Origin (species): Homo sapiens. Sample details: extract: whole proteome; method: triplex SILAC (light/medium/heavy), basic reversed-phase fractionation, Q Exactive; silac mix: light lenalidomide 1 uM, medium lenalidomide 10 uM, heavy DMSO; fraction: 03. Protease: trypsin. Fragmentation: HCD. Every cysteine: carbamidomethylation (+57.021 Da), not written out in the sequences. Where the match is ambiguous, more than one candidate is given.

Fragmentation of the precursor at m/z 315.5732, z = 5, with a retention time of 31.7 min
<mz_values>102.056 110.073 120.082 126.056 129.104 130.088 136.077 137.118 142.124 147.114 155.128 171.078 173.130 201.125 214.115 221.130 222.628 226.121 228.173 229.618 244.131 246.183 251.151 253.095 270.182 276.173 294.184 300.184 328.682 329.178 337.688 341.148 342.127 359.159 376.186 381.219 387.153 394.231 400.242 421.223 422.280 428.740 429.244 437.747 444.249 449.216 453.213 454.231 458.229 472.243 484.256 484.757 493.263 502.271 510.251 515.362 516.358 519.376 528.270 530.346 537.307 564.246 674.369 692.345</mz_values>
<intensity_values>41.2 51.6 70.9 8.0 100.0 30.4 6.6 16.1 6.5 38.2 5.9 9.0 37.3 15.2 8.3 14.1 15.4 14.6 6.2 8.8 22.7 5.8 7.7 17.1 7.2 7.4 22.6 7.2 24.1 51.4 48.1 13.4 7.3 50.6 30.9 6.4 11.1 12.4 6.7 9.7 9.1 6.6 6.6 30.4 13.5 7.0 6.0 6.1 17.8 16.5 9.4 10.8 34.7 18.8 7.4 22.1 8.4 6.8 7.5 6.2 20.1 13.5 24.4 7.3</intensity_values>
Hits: {"VKDDIESLHDKFK": "99%"}
Chemical formula: C70H112N18O23
Calculated monoisotopic mass: 1572.8148 Da
Precursor mass error: +9.4 ppm
Share of listed intensity explained: 72%
Cleavages seen: 10 of 12
Taxon: Homo sapiens
Residues whose order the peaks leave open: V1-K2
Identified fragments:
mz,ion
102.056,immonium E
110.073,immonium H
120.082,immonium F
129.104,y1-H2O
130.088,y1-NH3
147.114,y1
173.130,internal SL-CO
201.125,internal SL
228.173,b2
229.618,b4^2
244.131,internal KD
251.151,internal LH
253.095,internal HD
276.173,y2-H2O
294.184,y2
328.682,y5-H2O^2
329.178,y5-NH3^2
337.688,y5^2
359.159,internal KDD
394.231,y6^2
422.280,y3
428.740,y7-H2O^2
429.244,y7-H2O^2 isotope
437.747,y7^2
453.213,internal SLHD
458.229,b4
472.243,internal KDDI
493.263,y8-H2O^2
502.271,y8^2
537.307,y4
674.369,y5